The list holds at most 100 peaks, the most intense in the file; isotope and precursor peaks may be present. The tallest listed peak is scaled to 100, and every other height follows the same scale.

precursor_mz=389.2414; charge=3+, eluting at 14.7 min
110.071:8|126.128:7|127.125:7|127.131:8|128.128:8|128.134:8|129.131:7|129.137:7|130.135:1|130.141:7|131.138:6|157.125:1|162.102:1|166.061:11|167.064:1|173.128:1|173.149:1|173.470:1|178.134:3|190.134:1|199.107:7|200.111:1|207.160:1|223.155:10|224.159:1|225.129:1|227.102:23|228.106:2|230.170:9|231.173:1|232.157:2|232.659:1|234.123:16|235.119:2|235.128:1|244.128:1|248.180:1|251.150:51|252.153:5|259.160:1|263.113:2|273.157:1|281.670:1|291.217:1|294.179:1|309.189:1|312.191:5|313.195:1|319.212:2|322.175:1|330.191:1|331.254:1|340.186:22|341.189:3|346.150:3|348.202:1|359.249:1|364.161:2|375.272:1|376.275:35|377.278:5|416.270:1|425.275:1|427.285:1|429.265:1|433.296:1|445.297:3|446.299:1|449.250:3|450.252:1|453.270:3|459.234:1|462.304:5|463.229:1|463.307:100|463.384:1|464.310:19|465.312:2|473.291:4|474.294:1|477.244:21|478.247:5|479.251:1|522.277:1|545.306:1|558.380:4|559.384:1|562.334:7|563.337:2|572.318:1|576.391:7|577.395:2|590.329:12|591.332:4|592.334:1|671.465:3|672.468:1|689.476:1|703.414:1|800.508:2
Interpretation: LHPELLSK(+229.16) - high, 99%
Mods: a TMT 6/10/11-plex tag on K8
Calculated monoisotopic mass: 1164.7069 Da
Share of listed intensity explained: 86%
Cleavages seen: 6 of 7
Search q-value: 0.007
Protein match: Fructose-bisphosphate aldolase (CTHT_0050360, G0SD09)
Location: 219-226
Taxon: Chaetomium thermophilum
Marked peaks: 376.28 = y1 | 463.31 = y2 | 232.16 = y2(2+) | 576.39 = y3 | 689.48 = y4 | 251.15 = b2 | 348.20 = b3 | 477.24 = b4 | 590.33 = b5 | 703.41 = b6 | 359.25 = y1-17 | 445.30 = y2-18 | 558.38 = y3-18 | 671.47 = y4-18 | 800.51 = y5-18 | 330.19 = b3-18 | 459.23 = b4-18 | 572.32 = b5-18 | 223.16 = a2 | 449.25 = a4 | 562.33 = a5 | 199.11 = PE-28 internal | 227.10 = PE internal | 235.12 = HP internal | 322.18 = PEL-18 internal | 340.19 = PEL internal | 346.15 = HPE-18 internal | 364.16 = HPE internal | 453.27 = PELL internal | 110.07 = Imm-H | 230.17 = whole tag | 126.13 = tag reporter | 127.13 = tag reporter | 127.13 = tag reporter | 128.13 = tag reporter | 128.13 = tag reporter | 129.13 = tag reporter | 129.14 = tag reporter | 130.14 = tag reporter | 130.14 = tag reporter | 131.14 = tag reporter | 200.11 = PE-28 internal isotope | 224.16 = a2 isotope | 228.11 = PE internal isotope | 231.17 = whole tag isotope | 232.66 = y2(2+) isotope | 252.15 = b2 isotope | 341.19 = PEL internal isotope | 377.28 = y1 isotope | 446.30 = y2-18 isotope | 450.25 = a4 isotope | 464.31 = y2 isotope | 465.31 = y2 2nd isotope | 478.25 = b4 isotope | 479.25 = b4 2nd isotope | 559.38 = y3-18 isotope | 563.34 = a5 isotope | 577.40 = y3 isotope | 591.33 = b5 isotope | 592.33 = b5 2nd isotope | 672.47 = y4-18 isotope

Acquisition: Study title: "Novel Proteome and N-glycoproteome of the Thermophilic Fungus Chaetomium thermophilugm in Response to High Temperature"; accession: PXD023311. Sample organism: Thermochaetoides thermophila. The sample: strain: CGMCC 3.17990; material: mycelium; medium: CCM medium; time: 3 days growth; temperature: 30, 50 and 55 °C mixed in one TMT set; fraction: 1. Enzymatic digestion was performed using trypsin. The spectra come from Q Exactive Plus, and fragmentation was by HCD.